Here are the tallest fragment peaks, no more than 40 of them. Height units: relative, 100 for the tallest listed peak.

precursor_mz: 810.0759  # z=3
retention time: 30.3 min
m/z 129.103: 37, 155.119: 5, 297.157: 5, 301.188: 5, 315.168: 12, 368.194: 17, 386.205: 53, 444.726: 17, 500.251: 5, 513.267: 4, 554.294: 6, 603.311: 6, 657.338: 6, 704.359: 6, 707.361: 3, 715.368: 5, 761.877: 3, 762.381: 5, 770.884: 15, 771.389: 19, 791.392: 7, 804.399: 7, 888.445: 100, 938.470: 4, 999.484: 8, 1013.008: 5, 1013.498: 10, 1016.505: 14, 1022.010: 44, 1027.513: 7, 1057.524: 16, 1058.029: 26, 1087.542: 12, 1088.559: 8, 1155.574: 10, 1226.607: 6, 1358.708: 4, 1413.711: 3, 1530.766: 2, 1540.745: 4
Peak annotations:
y1-H2O 129.103
b3-H2O 297.157
y3 301.188
b3 315.168
b4-H2O 368.194
b4 386.205
y9^2+ 444.726
internal PASEK 513.267
b6 554.294
y6 603.311
y7 704.359
b16-H2O^2+ 761.877
b16^2+ 770.884
b16^2+ M+1 771.389
y8 791.392
precursor-NH3^3+ 804.399
y9 888.445
y10-NH3 999.484
y21-H2O^2+ 1013.008
y21-NH3^2+ 1013.498
y10 1016.505
y21^2+ 1022.010
y22^2+ 1057.524
y22^2+ M+1 1058.029
y11 1087.542
Match: DAKAPASEKGDGTLAQPSTSSQGPK
Estimated probability: 99%
Molecular formula: C100H166N30O40; Theoretical neutral mass: 2427.1878 Da; Precursor mass error: +7.5 ppm; Backbone bonds with an ion: 10 of 24; Protein: Myosin light chain kinase 2, skeletal/cardiac muscle (MYLK2, Q9H1R3); Species: Homo sapiens; Precursor neutral mass: 2427.206 Da; Residues the ladder does not order: D1-K3, P5-A6, S7-L14, S20-Q22, G23-K25

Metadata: Taxonomy: Homo sapiens. Peptides were generated by digestion with trypsin. The fragmentation method was HCD.